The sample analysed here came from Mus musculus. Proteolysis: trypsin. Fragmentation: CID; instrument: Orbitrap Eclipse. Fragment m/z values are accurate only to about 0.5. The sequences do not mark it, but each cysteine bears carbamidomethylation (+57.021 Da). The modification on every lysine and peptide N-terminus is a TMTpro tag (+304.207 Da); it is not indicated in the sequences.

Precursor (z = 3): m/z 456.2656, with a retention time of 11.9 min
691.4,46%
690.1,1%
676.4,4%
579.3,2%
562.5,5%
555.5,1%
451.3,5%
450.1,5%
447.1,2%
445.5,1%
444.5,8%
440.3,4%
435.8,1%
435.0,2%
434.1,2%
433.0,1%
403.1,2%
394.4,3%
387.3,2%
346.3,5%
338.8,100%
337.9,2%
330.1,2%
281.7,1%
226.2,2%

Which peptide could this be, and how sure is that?
SSDPPQK (near certain, 99%)

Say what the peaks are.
[(226.2, "y1++"), (338.8, "y3++"), (346.3, "b4++"), (676.4, "y3"), (691.4, "b4")]

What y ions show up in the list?
y1 and y3.

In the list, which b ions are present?
b4.

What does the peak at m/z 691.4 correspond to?
At m/z 691.4: b4, corresponding to the first 4 residues (SSDP), charge 1+.

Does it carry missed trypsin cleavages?
No site was missed.